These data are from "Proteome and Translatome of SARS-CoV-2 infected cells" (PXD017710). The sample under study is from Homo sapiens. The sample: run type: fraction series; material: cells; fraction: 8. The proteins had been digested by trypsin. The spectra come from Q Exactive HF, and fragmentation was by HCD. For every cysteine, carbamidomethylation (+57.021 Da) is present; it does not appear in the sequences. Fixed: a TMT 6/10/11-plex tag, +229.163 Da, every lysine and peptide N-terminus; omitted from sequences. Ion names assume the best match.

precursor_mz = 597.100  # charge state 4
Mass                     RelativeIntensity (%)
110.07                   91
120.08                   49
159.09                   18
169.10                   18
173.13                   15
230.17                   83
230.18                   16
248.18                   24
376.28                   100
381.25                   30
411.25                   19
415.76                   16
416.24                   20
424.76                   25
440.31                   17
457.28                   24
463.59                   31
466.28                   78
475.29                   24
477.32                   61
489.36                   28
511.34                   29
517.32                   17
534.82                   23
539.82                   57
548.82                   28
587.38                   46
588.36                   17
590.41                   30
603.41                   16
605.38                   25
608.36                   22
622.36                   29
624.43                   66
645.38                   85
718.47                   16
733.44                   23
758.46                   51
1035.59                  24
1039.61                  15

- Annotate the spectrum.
  imm H 110.07
imm F 120.08
internal PA 169.10
whole tag 230.17
y1 376.28
b5++ 381.25
b6-H2O++ 415.76
b6++ 424.76
b7-H2O++ 466.28
b7++ 475.29
y2 477.32
b3 511.34
b8-H2O++ 539.82
b8++ 548.82
y3-H2O 587.38
y3-NH3 588.36
y3 605.38
b9++ 622.36
b4 624.43
y10++ 645.38
y5 733.44

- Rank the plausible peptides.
  PALLHSTFFPALQGAQTK - very strong, 99%

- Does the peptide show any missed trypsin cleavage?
  The peptide contains none.

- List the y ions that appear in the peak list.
  y1, y2, y3, y5 and y10.

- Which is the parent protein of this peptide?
  Tryptophan--tRNA ligase, cytoplasmic (WARS1, P23381), residues 332 to 349.

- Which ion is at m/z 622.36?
  m/z 622.36, ion b9++, the first 9 residues (PALLHSTFF), charge 2+.